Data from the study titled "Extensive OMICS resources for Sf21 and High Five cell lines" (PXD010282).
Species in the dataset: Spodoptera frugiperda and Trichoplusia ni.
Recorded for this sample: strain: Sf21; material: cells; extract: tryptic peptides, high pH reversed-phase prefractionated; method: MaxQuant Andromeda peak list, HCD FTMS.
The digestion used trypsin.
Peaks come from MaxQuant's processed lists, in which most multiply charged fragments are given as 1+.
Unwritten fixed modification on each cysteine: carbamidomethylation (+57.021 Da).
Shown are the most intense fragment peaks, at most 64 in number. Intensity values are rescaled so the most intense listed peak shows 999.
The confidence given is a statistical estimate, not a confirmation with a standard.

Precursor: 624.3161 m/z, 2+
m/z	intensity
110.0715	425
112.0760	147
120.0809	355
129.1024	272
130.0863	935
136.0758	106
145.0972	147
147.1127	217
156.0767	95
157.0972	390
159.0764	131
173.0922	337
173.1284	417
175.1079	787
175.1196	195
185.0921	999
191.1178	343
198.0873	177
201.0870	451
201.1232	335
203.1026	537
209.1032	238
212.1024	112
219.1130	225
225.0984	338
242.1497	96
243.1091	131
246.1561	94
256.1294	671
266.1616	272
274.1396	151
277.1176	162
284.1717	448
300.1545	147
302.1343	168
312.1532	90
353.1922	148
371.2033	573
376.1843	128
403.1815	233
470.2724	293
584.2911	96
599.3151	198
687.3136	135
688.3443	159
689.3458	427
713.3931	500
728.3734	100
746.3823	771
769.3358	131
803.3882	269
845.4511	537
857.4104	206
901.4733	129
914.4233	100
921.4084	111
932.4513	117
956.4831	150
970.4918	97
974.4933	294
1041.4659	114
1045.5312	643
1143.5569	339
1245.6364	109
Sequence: TTAEVFEVSHK
Probability correct: 99%
Modifications: none | Precursor error: -1.4 ppm | Matched intensity: 65%
Annotated peaks: 147.1127 y1; 284.1717 y2; 371.2033 y3; 470.2724 y4; 599.3151 y5; 746.3823 y6; 845.4511 y7; 974.4933 y8; 1045.5312 y9; 203.1026 b2; 274.1396 b3; 403.1815 b4; 129.1024 y1-H2O; 130.0863 y1-NH3; 266.1616 y2-H2O; 353.1922 y3-H2O; 728.3734 y6-H2O; 956.4831 y8-H2O; 185.0921 b2-H2O; 256.1294 b3-H2O; 175.1079 a2; 145.0972 int(TA-CO); 173.0922 int(TA); 201.0870 int(AE); 225.0984 int(SH); 277.1176 int(FE); 300.1545 int(AEV); 302.1343 int(TAE); 376.1843 int(EVF); 110.0715 immonium H; 120.0809 immonium F